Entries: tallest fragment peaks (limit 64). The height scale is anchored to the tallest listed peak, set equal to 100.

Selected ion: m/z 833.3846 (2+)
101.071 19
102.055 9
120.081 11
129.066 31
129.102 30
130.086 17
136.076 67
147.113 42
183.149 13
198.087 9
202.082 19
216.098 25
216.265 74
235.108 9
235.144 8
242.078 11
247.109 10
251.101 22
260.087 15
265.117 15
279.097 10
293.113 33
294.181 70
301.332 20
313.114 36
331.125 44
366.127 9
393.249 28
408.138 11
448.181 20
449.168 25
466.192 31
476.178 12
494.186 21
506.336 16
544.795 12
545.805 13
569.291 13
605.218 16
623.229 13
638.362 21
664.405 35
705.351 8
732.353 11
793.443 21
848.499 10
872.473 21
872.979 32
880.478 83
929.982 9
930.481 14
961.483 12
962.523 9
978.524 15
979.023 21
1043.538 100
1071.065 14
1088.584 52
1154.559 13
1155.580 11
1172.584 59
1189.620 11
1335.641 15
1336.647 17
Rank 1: AGSDYEYSEGTLVFK - 99%
Modifications: none | Formula: C75H108N16O27 | Share of listed intensity explained: 66% | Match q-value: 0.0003 | Neutral mass: 1664.755 Da
Fragment matches:
101.071 19 a2
102.055 9 imm E
120.081 11 imm F
129.066 31 b2
129.102 30 y1-H2O
130.086 17 y1-NH3
136.076 67 imm Y
147.113 42 y1
183.149 13 none
198.087 9 b3-H2O
202.082 19 none
216.098 25 b3
216.265 74 none
235.108 9 none
235.144 8 none
242.078 11 int GSD-H2O
247.109 10 none
251.101 22 int YS
260.087 15 int GSD
265.117 15 int YE-CO
279.097 10 int DY
293.113 33 int YE
294.181 70 y2
301.332 20 none
313.114 36 b4-H2O
331.125 44 b4
366.127 9 int SDY
393.249 28 y3
408.138 11 int DYE
448.181 20 none
449.168 25 none
466.192 31 a5
476.178 12 b5-H2O
494.186 21 b5
506.336 16 y4
544.795 12 none
545.805 13 none
569.291 13 none
605.218 16 b6-H2O
623.229 13 b6
638.362 21 none
664.405 35 y6
705.351 8 none
732.353 11 none
793.443 21 y7
848.499 10 none
872.473 21 none
872.979 32 none
880.478 83 y8
929.982 9 none
930.481 14 none
961.483 12 none
962.523 9 none
978.524 15 none
979.023 21 none
1043.538 100 y9
1071.065 14 none
1088.584 52 none
1154.559 13 none
1155.580 11 none
1172.584 59 y10
1189.620 11 none
1335.641 15 y11
1336.647 17 y11 isotope

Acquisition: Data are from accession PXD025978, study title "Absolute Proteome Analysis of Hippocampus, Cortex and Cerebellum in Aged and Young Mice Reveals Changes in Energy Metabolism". The sample comes from Mus musculus. Recorded for this sample: strain: C57BL/10J; extract: SDS lysate, MED FASP LysC and trypsin digest. Proteins were proteolysed with trypsin. Spectra were acquired by HCD fragmentation; the instrument was Q Exactive HF.